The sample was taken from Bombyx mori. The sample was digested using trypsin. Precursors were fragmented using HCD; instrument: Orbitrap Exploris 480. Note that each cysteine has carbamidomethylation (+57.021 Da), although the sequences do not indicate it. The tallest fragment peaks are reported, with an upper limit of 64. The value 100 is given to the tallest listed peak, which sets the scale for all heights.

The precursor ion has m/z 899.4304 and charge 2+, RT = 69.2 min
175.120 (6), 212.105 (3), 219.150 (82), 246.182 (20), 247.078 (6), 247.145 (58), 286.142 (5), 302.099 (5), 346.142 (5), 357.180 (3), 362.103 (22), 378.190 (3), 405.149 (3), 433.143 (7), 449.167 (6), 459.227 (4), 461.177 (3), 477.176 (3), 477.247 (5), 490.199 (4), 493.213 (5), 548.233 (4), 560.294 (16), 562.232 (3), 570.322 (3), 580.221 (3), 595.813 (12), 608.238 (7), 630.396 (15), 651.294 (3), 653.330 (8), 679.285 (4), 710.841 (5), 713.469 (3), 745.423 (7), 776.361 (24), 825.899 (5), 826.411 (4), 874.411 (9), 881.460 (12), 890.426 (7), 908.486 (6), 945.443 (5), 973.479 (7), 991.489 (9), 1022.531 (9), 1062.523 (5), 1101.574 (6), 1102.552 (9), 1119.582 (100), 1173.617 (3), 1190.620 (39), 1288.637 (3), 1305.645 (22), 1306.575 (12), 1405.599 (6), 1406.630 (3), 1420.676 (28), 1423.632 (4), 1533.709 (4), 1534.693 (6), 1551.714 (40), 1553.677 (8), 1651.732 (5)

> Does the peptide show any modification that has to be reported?
No modification to report.

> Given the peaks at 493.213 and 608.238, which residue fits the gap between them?
Between the peaks lies a gap of 115.025, matching aspartate (D), for which the residue mass is 115.027.

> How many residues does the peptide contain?
A total of 15 residues.

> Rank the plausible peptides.
FVMDDAPNYDRVEVK
Confidence in the match: near certain, 99%

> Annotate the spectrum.
212.105 int PN | 219.150 a(2) | 246.182 y(2) | 247.078 int MD | 247.145 b(2) | 302.099 int DDA | 346.142 int VMD | 362.103 int MDD | 378.190 b(3) | 433.143 int MDDA | 493.213 b(4) | 560.294 y(9)++ | 595.813 y(10)++ | 608.238 b(5) | 630.396 y(5) | 653.330 y(11)++ | 710.841 y(12)++ | 745.423 y(6) | 776.361 y(13)++ | 825.899 y(14)++ | 890.426 p-H2O++ | 908.486 y(7) | 1022.531 y(8) | 1101.574 y(9)-H2O | 1102.552 y(9)-NH3 | 1119.582 y(9) | 1190.620 y(10) | 1305.645 y(11) | 1420.676 y(12) | 1423.632 b(12) | 1533.709 y(13)-H2O | 1551.714 y(13) | 1651.732 b(14)

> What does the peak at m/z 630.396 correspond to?
m/z 630.396 corresponds to y(5), i.e. the last 5 residues (RVEVK), charge 1+.